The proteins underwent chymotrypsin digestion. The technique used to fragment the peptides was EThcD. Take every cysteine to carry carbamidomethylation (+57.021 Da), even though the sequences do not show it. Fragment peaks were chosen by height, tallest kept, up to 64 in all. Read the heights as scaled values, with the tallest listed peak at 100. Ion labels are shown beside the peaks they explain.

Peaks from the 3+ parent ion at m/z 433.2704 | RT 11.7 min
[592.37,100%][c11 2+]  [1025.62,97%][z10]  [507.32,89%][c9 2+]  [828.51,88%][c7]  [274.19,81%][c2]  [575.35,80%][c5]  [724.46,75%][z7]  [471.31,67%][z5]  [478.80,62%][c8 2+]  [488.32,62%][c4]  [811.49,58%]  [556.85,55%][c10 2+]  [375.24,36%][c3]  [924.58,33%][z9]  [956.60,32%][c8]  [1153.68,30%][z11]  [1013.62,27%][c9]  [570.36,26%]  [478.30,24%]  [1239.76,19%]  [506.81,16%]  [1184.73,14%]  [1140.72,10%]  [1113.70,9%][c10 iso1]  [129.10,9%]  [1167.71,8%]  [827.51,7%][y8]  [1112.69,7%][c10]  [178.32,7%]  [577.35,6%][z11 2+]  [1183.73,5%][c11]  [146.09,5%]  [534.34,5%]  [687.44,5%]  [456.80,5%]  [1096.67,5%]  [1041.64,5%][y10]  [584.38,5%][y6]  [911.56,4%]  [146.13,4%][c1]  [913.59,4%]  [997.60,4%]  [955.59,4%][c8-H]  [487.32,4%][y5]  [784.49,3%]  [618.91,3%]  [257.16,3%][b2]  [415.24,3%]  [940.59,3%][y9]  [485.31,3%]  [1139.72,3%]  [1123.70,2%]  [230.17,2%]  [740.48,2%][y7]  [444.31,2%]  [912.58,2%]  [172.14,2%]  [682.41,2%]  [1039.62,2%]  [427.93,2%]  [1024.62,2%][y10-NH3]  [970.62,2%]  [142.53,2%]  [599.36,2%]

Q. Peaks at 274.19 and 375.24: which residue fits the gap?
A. The spacing of 101.05 matches threonine (T), whose residue mass is 101.05.

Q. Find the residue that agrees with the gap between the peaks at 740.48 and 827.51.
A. Gap 87.03: serine (S), residue mass 87.03.

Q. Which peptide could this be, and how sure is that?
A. KQTISRPKGVAL
Est. probability: 0.99

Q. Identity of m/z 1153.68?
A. At m/z 1153.68: z11, corresponding to the last 11 residues (QTISRPKGVAL), charge 1+.